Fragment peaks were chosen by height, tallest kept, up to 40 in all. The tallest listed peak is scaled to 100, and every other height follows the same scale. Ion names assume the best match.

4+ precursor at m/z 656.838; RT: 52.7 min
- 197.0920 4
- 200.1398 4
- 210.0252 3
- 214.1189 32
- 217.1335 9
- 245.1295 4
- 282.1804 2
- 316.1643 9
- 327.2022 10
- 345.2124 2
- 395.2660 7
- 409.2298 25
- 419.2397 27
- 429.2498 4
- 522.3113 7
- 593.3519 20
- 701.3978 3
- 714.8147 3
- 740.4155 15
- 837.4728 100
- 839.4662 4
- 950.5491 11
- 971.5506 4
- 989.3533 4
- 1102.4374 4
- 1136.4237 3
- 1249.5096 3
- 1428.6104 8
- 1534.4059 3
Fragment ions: 197.09 b2-NH3; 214.12 b2; 217.13 int(PF-CO); 245.13 int(PF); 282.18 int(ALP); 316.16 int(PFA); 327.20 b3; 409.23 y3; 419.24 y7++; 429.25 int(LPFA); 522.31 y4; 593.35 y5; 714.81 b13++; 740.42 y6; 837.47 y7; 950.55 y8
Matches:
* VNLIGEHTDYNDGFVLPFALPHR	90%
Elemental formula: C121H178N32O34 | Matched intensity: 85% | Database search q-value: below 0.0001 | Protein match: Galactokinase (RAM_12285, A0A9R0NUN5) | Species: Amycolatopsis mediterranei | Observed mass: 2623.323 Da | Order not fixed by the main ion series: V1-N2, I4-G13, F14-V15, P21-R23

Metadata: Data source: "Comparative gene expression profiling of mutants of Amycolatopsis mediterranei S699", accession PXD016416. The analysed material came from Amycolatopsis mediterranei S699. The sample: material: cells. enzyme=trypsin. The measurements were made on Q Exactive.